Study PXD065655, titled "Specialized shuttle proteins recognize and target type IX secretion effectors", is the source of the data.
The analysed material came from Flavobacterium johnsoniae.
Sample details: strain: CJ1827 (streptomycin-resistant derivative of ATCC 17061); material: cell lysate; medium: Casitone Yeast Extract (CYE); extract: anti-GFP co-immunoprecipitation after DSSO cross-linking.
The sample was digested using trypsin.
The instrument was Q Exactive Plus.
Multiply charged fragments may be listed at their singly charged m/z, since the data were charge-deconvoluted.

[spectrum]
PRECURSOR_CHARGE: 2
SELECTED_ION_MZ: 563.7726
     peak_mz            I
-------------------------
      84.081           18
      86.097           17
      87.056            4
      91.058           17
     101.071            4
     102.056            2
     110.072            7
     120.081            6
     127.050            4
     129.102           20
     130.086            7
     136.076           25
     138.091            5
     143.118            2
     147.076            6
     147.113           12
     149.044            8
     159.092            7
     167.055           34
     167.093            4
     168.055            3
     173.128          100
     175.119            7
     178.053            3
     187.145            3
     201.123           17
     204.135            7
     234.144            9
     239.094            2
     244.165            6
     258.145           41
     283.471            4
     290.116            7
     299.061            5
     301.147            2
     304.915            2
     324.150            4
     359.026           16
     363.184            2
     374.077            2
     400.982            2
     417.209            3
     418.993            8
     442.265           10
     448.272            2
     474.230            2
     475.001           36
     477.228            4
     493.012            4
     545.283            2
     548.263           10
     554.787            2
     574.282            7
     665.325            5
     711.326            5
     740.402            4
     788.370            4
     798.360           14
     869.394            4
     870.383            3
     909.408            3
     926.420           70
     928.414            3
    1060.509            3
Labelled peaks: imm K-17 = 84.081, imm L/I = 86.097, imm N = 87.056, y1-18 = 129.102, y1-17 = 130.086, imm Y = 136.076, y1 = 147.113, a2 = 173.128, b2 = 201.123, b3 = 258.145, y3 = 363.184, y4 = 477.228, y5 = 548.263, y6 = 711.326, y7 = 798.360, y8 = 869.394, y9 = 926.420
Likeliest peptide: SIGASYANTDK, 99%
Mods: none
Chemical formula: C47H75N13O19
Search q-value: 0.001
Termini: one end was not made by the enzyme
Order not fixed by the main ion series: S1-I2, T9-D10